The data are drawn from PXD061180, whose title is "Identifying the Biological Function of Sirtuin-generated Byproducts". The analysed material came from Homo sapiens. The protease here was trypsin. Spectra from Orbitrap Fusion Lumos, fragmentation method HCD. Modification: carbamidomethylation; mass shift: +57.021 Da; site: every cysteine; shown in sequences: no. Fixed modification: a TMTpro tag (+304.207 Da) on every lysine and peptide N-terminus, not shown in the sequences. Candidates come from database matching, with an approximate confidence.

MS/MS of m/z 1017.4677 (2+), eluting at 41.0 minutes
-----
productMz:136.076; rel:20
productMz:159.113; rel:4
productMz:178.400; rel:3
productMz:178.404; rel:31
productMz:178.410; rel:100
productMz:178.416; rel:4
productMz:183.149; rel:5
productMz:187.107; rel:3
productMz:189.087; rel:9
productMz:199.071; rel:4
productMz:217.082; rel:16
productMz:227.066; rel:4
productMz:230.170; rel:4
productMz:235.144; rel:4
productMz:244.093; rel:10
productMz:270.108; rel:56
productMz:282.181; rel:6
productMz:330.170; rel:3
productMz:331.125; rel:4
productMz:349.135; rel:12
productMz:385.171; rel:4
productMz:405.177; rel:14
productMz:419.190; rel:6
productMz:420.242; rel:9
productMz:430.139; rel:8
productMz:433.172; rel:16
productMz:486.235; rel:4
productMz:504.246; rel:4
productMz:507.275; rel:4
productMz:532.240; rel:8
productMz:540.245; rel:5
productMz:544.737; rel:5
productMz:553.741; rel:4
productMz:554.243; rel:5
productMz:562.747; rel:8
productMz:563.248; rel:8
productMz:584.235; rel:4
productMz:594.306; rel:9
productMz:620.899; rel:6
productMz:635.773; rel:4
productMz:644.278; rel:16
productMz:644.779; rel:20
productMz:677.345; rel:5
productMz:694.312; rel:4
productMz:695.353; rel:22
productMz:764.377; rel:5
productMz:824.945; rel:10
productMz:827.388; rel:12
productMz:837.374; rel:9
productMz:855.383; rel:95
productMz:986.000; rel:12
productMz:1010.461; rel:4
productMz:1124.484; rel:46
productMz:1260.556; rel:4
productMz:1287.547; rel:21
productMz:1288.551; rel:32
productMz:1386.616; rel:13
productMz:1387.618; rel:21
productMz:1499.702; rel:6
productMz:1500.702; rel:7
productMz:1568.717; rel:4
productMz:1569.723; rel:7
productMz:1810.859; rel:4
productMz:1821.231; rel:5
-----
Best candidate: DSSTCPGDYVLSVSEN (confidence 0.99)
Chemical formula: C78[13C]7H133N19[15N]2O34S
Calculated monoisotopic mass: 2032.9220 Da
Precursor mass error: -0.6 ppm
Explained intensity: 56%
Organism: Homo sapiens
Specificity: one end was not made by the enzyme
Assignments: 136.076 (immonium Y), 244.093 (y2-H2O), 270.108 (int. PGD), 331.125 (y3-H2O), 349.135 (y3), 420.242 (b1), 430.139 (int. CPGD), 433.172 (int. PGDY), 507.275 (b2), 532.240 (int. PGDYV), 594.306 (b3), 677.345 (b4-H2O), 695.353 (b4), 827.388 (a5), 837.374 (b5-H2O), 855.383 (b5), 1124.484 (b8), 1287.547 (b9), 1288.551 (b9 iso1), 1386.616 (b10), 1387.618 (b10 iso1), 1499.702 (b11), 1500.702 (b11 iso1), 1568.717 (b12-H2O), 1569.723 (b12-H2O iso1)